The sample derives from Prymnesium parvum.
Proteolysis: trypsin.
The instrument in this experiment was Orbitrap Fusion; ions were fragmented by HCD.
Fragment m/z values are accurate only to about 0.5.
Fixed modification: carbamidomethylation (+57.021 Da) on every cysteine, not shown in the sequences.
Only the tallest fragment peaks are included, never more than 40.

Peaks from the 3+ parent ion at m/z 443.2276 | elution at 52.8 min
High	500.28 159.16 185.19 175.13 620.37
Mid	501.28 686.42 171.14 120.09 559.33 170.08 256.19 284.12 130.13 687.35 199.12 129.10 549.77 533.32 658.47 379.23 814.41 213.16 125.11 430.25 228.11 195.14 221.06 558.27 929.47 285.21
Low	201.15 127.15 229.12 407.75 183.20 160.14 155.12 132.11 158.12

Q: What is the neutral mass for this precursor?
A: 1326.661 Da. Working: subtract the proton mass 1.00728 from the m/z, then multiply by 3.

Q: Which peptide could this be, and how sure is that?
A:
* VIWDGHSSSIAR: 99%

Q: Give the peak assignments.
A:
- y1-NH3, 158.12
- Imm-W, 159.16
- y1, 175.13
- a2, 185.19
- b2-H2O, 195.14
- b2, 213.16
- y2-H2O, 228.11
- y7 2+, 379.23
- y8 2+, 407.75
- y5, 533.32
- y10 2+, 558.27
- y6, 620.37
- y8, 814.41
- y9, 929.47

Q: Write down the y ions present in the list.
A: y1, y5, y6, y7, y8, y9 and y10.

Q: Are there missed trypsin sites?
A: The peptide contains none.

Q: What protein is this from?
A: SURP motif domain-containing protein (AB1Y20_019295, A0AB34JRE1), residues 445 to 456.